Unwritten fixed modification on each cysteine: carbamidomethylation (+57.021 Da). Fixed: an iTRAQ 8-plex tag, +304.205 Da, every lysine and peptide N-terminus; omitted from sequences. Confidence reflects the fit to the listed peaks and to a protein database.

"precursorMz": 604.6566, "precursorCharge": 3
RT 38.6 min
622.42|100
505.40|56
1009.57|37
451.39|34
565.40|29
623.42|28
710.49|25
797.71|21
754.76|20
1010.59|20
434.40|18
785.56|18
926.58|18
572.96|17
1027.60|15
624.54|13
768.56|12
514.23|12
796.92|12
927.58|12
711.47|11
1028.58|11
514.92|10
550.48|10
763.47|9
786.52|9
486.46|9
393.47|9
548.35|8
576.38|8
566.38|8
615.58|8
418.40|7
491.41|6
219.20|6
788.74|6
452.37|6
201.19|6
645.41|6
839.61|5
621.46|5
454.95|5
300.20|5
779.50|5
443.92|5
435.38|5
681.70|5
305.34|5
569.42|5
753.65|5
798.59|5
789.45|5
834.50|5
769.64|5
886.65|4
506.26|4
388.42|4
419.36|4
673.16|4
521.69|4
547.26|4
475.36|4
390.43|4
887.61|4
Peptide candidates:
#1 EYLSETYGNK (99%)
Modifications: only the fixed ones | Elemental formula: C67[13C]14H126N18[15N]2O26 | Calculated mass: 1810.9563 Da | Precursor mass error: -4.6 ppm | Order taken from the database: E1-L3, S4-E5
Identified fragments:
m/z 393.47: y4²⁺
m/z 434.40: b1 or y1-NH3
m/z 443.92: y5²⁺
m/z 451.39: y1
m/z 452.37: y1 isotope
m/z 505.40: b6-H2O²⁺
m/z 514.23: b6²⁺
m/z 548.35: y2-NH3
m/z 565.40: y2
m/z 566.38: y2 isotope
m/z 569.42: a2
m/z 622.42: y3
m/z 623.42: y3 isotope
m/z 710.49: b3
m/z 711.47: b3 isotope
m/z 768.56: y4-NH3
m/z 769.64: y4-NH3 isotope
m/z 779.50: b4-H2O
m/z 785.56: y4
m/z 786.52: y4 isotope
m/z 886.65: y5
m/z 926.58: b5
m/z 927.58: b5 isotope
m/z 1009.57: b6-H2O
m/z 1010.59: b6-H2O isotope
m/z 1027.60: b6
m/z 1028.58: b6 isotope

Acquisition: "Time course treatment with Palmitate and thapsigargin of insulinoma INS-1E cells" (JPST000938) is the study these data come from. Sample source (organism): Rattus rattus. Digest: trypsin. Spectra were recorded on LTQ Orbitrap Velos using CID fragmentation. Fragment masses are of low resolution, good to about 0.5 m/z.